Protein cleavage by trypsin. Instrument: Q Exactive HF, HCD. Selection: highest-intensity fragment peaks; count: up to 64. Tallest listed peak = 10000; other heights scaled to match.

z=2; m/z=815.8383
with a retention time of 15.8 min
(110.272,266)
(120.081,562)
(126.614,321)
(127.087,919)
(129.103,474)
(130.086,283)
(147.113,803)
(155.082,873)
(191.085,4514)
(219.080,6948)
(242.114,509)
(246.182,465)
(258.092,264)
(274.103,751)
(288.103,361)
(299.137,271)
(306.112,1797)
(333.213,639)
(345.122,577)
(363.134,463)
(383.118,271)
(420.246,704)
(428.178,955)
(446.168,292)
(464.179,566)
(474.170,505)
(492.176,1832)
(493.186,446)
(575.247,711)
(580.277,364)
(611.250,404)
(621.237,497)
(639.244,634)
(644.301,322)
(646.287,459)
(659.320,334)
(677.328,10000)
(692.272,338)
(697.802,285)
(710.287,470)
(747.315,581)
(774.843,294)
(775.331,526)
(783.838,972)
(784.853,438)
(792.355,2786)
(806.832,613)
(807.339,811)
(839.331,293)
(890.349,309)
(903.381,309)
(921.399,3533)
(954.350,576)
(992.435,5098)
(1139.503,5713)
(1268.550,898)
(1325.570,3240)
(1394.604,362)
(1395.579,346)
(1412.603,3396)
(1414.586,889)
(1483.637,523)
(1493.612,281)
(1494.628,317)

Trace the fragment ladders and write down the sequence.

Precursor m/z 815.8383, charge 2+, neutral mass 1629.662 Da.

Series: y; read from: C-terminus; start: water plus a proton (19.018):
y1 147.113: +128.095 = K
y2 246.182: +99.069 = V
y3 333.213: +87.031 = S
y4 420.246: +87.033 = S
y5 580.277: +160.031 = C(+57.02)
y6 677.328: +97.051 = P
y7 792.355: +115.027 = D
y8 921.399: +129.044 = E
y9 992.435: +71.036 = A
y10 1139.503: +147.068 = F
y11 1268.550: +129.047 = E
y12 1325.570: +57.020 = G
y13 1412.603: +87.033 = S
y14 1483.637: +71.034 = A
How far from the last y ion to MH+? 147.03 = M(+15.99)

b ladder, starting at 1.007 for a proton, read from the N-terminus:
b2 219.080: +218.073 = possibly A + M(+15.99), or M + S
b3 306.112: +87.032 = S
b4 363.134: +57.022 = G
b5 492.176: +129.042 = E
b6 639.244: +147.068 = F
b7 710.287: +71.043 = A
b8 839.331: +129.044 = E
b9 954.350: +115.019 = D

Match: M[+15.9949]ASGEFAEDPC[+57.0215]SSVK, calculated mass 1629.665 Da.

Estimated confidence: 0.99
What each peak is:
m/z 677.33: y6
m/z 219.08: b2
m/z 1139.50: y10
m/z 992.44: y9
m/z 191.09: a2
m/z 921.40: y8
m/z 1412.60: y13
m/z 1325.57: y12
m/z 792.36: y7
m/z 492.18: b5
m/z 306.11: b3
m/z 783.84: p-CH4SO++
m/z 428.18: b5-CH4SO
m/z 1268.55: y11
m/z 155.08: b2-CH4SO
m/z 807.34: p-H2O++ isotope
m/z 147.11: y1
m/z 274.10: internal-SGE
m/z 575.25: b6-CH4SO
m/z 420.25: y4
m/z 333.21: y3
m/z 639.24: b6
m/z 806.83: p-H2O++
m/z 345.12: b4-H2O
m/z 954.35: b9
m/z 464.18: a5
m/z 120.08: imm. F
m/z 775.33: y7-NH3
m/z 1483.64: y14
m/z 242.11: b3-CH4SO
m/z 474.17: b5-H2O
m/z 621.24: b6-H2O
m/z 129.10: y1-H2O
m/z 710.29: b7
m/z 246.18: y2
m/z 363.13: b4
m/z 646.29: b7-CH4SO
m/z 611.25: a6
m/z 580.28: y5
m/z 288.10: b3-H2O
m/z 1395.58: y13-NH3
m/z 692.27: b7-H2O
m/z 659.32: y6-H2O
m/z 890.35: b9-CH4SO
m/z 903.38: y8-H2O
m/z 839.33: b8
m/z 697.80: y13-H2O++
m/z 130.09: y1-NH3
m/z 299.14: b4-CH4SO
m/z 258.09: internal-PC[+57.0215]